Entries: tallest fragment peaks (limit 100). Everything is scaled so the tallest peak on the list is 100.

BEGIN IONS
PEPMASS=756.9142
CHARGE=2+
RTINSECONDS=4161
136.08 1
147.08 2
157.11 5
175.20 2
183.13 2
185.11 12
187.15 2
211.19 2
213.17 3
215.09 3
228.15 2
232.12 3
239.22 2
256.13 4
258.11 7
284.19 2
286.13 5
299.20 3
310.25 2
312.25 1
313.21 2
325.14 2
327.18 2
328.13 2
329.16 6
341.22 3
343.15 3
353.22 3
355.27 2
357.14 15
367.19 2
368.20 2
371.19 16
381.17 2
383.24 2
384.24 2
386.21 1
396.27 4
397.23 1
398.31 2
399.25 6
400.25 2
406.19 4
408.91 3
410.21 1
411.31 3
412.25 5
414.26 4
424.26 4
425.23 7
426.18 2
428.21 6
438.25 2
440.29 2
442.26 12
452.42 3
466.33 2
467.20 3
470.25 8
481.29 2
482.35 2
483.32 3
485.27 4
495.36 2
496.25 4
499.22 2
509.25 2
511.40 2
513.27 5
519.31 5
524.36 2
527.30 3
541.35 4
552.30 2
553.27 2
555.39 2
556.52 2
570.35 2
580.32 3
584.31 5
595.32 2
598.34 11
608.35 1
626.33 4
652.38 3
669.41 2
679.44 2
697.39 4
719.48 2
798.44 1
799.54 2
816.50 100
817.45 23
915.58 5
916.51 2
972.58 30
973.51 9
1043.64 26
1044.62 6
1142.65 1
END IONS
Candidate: LAADVAGVPTVIC(cam)AR
Est. probability: 99%
Modifications: carbamidomethylation on C13
Backbone bonds with an ion: 9 of 14
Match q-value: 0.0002
Measured neutral mass: 1511.814 Da
Order taken from the database: L1-A2, P9-V11, C13-R15
Ions assigned: y3 at 406.19, y4 at 519.31, y7 at 816.50, y8 at 915.58, y9 at 972.58, y10 at 1043.64, b2 at 185.11, b3 at 256.13, b4 at 371.19, b5 at 470.25, b6 at 541.35, b7 at 598.34, b8 at 697.39, y7-NH3 at 799.54, b4-H2O at 353.22, b7-H2O at 580.32, b8-H2O at 679.44, a4 at 343.15, a5 at 442.26, a8 at 669.41, y7 isotope at 817.45, y8 isotope at 916.51, y9 isotope at 973.51, y10 isotope at 1044.62

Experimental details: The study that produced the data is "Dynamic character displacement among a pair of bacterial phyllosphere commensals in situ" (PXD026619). The study covers Rhizobium sp. Leaf68 and Sphingomonas sp. Leaf257. Proteolysis: trypsin. The spectra come from Orbitrap Fusion, and fragmentation was by HCD. Low-resolution MS/MS; allow 0.5 m/z on fragment masses.